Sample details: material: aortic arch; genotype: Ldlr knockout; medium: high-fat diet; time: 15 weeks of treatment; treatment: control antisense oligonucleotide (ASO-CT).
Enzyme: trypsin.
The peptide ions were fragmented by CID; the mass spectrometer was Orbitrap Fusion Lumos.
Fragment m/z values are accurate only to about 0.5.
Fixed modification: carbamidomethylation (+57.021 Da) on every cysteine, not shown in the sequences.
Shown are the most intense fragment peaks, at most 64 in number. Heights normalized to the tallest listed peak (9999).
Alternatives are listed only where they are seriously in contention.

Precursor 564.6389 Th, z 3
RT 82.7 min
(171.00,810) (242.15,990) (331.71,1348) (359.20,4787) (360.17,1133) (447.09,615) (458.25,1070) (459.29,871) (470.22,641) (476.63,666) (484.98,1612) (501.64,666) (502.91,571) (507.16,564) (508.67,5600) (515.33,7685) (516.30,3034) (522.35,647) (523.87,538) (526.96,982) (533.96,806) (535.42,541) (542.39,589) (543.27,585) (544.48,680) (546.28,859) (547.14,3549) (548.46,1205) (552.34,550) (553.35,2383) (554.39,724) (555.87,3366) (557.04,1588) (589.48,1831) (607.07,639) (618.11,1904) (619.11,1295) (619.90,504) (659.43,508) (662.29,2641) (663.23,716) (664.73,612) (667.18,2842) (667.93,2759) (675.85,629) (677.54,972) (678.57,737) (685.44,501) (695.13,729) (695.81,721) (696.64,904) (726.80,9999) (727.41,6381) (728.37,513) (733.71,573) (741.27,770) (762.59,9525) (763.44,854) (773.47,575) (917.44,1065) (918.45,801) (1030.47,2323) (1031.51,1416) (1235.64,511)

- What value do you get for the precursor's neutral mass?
  The expression (m/z − 1.00728) × 3 evaluates to 1690.895 Da.

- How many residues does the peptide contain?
  The peptide is 15 residues long.

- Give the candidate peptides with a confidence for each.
  LVEPVTDYLFGVPSR
Est. probability: 99%

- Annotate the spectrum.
  y6 2+ 331.71, y3 359.20, y3 isotope 360.17, y4 458.25, y8 2+ 470.22, y5 515.33, y5 isotope 516.30, b10 2+ 589.48, y6 662.29, y6 isotope 663.23, y12 2+ 675.85, b8 917.44, b8 isotope 918.45, b9 1030.47, b9 isotope 1031.51, y11-H2O 1235.64

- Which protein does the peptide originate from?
  Platelet-derived growth factor receptor beta (Pdgfrb, P05622), residues 256 to 270.

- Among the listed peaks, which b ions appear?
  b8, b9 and b10.